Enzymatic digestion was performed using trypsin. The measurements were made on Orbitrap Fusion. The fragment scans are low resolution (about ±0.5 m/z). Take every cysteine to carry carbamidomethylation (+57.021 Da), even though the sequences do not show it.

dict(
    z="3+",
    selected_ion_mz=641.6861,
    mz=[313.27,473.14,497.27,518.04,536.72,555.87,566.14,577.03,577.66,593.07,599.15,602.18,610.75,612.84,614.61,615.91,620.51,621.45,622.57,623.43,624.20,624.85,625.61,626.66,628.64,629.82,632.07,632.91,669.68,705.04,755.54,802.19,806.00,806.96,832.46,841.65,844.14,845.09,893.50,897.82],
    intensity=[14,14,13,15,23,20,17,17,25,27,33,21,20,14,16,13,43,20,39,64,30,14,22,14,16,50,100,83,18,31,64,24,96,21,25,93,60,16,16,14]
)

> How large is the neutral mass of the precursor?
Taking the proton mass 1.00728 off the m/z and then multiplying by 3 gives 1922.036 Da.

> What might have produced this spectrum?
* GAIATTANPLYKPAEIHR [confident]

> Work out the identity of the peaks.
b4 313.27
b6-H2O 497.27
y16+++ 599.15
y10++ 612.84
y11++ 669.68
y12++ 705.04
y13++ 755.54
y14++ 806.00
y7-H2O or y15-H2O++ 832.46
y15++ 841.65

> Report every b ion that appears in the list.
b4.